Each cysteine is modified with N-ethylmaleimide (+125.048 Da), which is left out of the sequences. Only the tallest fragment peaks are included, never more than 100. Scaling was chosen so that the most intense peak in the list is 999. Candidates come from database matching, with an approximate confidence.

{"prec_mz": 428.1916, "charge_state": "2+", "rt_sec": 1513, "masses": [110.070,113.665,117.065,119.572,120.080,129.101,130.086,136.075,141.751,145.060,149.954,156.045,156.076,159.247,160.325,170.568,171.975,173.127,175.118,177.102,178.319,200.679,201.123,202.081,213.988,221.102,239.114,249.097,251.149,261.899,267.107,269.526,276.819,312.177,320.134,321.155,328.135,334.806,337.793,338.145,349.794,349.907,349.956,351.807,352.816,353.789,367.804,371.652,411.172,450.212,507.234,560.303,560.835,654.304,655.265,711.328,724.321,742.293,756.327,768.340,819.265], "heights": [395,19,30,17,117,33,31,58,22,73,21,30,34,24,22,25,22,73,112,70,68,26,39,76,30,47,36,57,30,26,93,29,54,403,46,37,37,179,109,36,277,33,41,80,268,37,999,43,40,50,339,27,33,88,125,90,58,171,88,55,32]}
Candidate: SGGFGGMSR (0.99)
Mods: none; Molecular formula: C34H54N12O12S; Calculated mass: 854.3705 Da; Bonds covered: 6 of 8; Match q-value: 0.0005; Observed mass: 854.369 Da; Order taken from the database: G6-S8
Fragment annotation: 117.065 (a2), 120.080 (imm. F), 145.060 (b2), 175.118 (y1), 202.081 (b3), 450.212 (y4), 507.234 (y5), 654.304 (y6), 711.328 (y7), 768.340 (y8)

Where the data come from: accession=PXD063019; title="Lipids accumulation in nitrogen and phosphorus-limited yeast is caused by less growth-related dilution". Organisms in this study: Yarrowia lipolytica and Rhodotorula toruloides. Sample conditions: strain: IFO0880; material: cells; method: label-free data-dependent acquisition, Orbitrap Fusion Lumos. Protein cleavage by trypsin. Peptide fragmentation: HCD.